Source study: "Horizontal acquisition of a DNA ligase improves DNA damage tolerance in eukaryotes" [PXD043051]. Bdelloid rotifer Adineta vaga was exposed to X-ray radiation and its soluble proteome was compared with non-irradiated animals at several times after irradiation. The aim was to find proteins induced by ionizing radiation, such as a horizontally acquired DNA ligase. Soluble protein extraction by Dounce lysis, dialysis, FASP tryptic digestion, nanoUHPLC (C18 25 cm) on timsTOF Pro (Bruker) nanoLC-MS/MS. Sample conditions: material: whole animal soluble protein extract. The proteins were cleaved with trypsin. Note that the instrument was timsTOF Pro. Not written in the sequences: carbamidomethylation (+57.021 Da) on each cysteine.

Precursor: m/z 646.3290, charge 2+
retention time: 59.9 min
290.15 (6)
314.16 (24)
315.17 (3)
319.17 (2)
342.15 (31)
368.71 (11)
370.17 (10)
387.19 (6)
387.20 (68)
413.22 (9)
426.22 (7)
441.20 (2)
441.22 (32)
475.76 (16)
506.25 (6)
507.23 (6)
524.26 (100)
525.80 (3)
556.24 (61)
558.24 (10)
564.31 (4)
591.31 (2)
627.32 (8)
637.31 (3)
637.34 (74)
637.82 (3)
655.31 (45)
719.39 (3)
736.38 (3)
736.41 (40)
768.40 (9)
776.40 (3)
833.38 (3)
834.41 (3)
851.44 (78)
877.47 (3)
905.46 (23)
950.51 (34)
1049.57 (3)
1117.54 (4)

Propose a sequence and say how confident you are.
(-17.03)-QMVVDVIHPDR
How sure: 99%

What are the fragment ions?
290.15 → y(2)
319.17 → y(5)^2
342.15 → b(3)
368.71 → y(6)^2
370.17 → y(3)-NH3
387.20 → y(3)
413.22 → a(4)
426.22 → y(7)^2
441.22 → b(4)
475.76 → y(8)^2
506.25 → y(4)-H2O
507.23 → y(4)-NH3
524.26 → y(4)
556.24 → b(5)
627.32 → a(6)
637.31 → b(6)-H2O
637.34 → y(5)
637.82 → precursor-NH3^2
655.31 → b(6)
719.39 → y(6)-NH3
736.41 → y(6)
768.40 → b(7)
834.41 → y(7)-NH3
851.44 → y(7)
877.47 → a(8)
905.46 → b(8)
950.51 → y(8)
1049.57 → y(9)
1117.54 → b(10)

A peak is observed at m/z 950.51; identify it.
At m/z 950.51: y(8), corresponding to the last 8 residues (VDVIHPDR), charge 1+.

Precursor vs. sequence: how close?
That is an error of +3.4 ppm, since the calculated m/z is 646.3268.